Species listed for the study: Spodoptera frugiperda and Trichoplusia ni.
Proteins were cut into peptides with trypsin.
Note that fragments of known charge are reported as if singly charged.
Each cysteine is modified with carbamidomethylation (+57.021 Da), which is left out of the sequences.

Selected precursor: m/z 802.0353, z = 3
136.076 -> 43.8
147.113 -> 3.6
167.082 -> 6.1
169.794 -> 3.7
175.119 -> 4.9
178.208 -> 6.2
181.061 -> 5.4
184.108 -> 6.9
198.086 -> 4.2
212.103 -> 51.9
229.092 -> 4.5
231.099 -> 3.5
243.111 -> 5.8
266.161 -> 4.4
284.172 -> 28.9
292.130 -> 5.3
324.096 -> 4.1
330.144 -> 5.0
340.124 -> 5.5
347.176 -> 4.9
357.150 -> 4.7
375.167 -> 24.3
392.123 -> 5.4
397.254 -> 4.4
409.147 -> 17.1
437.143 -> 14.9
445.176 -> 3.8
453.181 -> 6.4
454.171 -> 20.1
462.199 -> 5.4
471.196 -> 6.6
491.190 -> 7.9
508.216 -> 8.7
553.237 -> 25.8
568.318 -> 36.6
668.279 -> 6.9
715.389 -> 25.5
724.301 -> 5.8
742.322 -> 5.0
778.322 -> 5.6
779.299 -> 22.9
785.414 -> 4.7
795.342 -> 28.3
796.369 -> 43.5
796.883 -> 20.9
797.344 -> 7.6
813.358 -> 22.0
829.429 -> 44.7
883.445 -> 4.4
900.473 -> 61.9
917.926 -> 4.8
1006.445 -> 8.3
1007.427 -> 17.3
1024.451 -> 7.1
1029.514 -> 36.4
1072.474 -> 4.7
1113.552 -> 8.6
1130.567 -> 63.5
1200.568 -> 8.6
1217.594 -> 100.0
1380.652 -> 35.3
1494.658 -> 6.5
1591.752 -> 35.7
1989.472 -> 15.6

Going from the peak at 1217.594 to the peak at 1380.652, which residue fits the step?
Gap: 163.058 | Match: tyrosine (Y) | Residue mass: 163.063

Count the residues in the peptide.
The peptide is 22 residues long.

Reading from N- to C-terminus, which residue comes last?
K = lysine.

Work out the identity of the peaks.
- 147.113: y1 +K
- 284.172: y2 +H
- 397.254: y3 +L
- 568.318: y5 +GN
- 715.389: y6 +F
- 829.429: y7 +N
- 900.473: y8 +A
- 1029.514: y9 +E
- 1130.567: y10 +T
- 1217.594: y11 +S
- 1380.652: y12 +Y
- 1591.752: y14 +PN
- 796.369: y14++
- 917.926: y17++ +DGA
- 243.111: b2 +QN
- 357.150: b3 +N
- 471.196: b4 +N
- 742.322: b7 +VDG
- 813.358: b8 +A
- 1024.451: b10 +PN
- 266.161: y2-H2O
- 883.445: y8-NH3
- 1113.552: y10-NH3
- 1200.568: y11-NH3
- 1072.474: y20-H2O++
- 340.124: b3-NH3
- 453.181: b4-H2O
- 454.171: b4-NH3
- 553.237: b5-NH3
- 724.301: b7-H2O
- 795.342: b8-H2O
- 1006.445: b10-H2O
- 1007.427: b10-NH3
- 184.108: int(PN-CO)
- 212.103: int(PN)
- 229.092: int(NN)
- 231.099: int(TE)
- 375.167: int(PNY)
- 462.199: int(PNYS)
- 136.076: imm(Y)

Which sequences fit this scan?
QNNNVDGAPNYSTEANFGNLHK
Conf.: confident, 99%